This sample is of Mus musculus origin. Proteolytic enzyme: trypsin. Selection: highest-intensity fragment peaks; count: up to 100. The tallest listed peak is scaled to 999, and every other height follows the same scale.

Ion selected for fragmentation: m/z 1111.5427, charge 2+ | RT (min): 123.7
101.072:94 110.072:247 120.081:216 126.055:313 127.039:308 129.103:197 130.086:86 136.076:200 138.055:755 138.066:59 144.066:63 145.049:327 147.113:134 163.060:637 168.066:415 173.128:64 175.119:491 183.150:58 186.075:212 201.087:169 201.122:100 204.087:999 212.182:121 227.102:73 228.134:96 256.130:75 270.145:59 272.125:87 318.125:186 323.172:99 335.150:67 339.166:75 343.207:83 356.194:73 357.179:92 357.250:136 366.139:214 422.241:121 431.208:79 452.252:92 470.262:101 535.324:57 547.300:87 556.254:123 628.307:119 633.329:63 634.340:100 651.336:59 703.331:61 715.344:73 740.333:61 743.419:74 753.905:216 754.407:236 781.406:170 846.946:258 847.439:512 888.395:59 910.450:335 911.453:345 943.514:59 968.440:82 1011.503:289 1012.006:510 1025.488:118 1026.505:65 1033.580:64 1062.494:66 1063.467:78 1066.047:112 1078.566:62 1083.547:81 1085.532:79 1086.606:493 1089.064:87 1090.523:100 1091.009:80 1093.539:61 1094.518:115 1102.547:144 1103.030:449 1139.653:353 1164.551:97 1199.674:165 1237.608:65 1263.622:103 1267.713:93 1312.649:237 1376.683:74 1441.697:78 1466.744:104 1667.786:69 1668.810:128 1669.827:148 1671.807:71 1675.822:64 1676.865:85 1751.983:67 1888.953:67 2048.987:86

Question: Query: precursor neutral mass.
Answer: Using (m/z − 1.00728) × 2, the mass is 2221.071 Da.

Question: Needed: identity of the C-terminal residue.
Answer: The residue is arginine (R).

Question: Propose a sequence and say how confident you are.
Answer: AEAEEGELLVRDEFSVLC(cam)R
Est. probability: 99%

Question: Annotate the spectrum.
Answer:
- y17^2+ isotope, 1012.006
- y1, 175.119
- precursor-17^2+, 1103.030
- y15^2+, 911.453
- y7, 910.450
- y17^2+, 1011.503
- y14^2+, 846.946
- b12, 1312.649
- y12^2+ isotope, 754.407
- imm(F), 120.081
- y12^2+, 753.905
- y2-17, 318.125
- y6, 781.406
- b2, 201.087
- precursor-18^2+, 1102.547
- y8, 1025.488
- y10-17, 1263.622
- y5, 634.340
- y9-17, 1164.551
- b3, 272.125
- y4, 547.300
- y3-17, 431.208
- b13, 1441.697
- y11-17, 1376.683
- y2, 335.150
- y14-17, 1675.822
Apparently also in the isolation window: SSVTLYVNAPEPPQVLQELQPVTVQSGKPAR, 3+, precursor 1111.60. Ions: b6 651.336, y7 743.419, y11 1139.653, y12 1267.713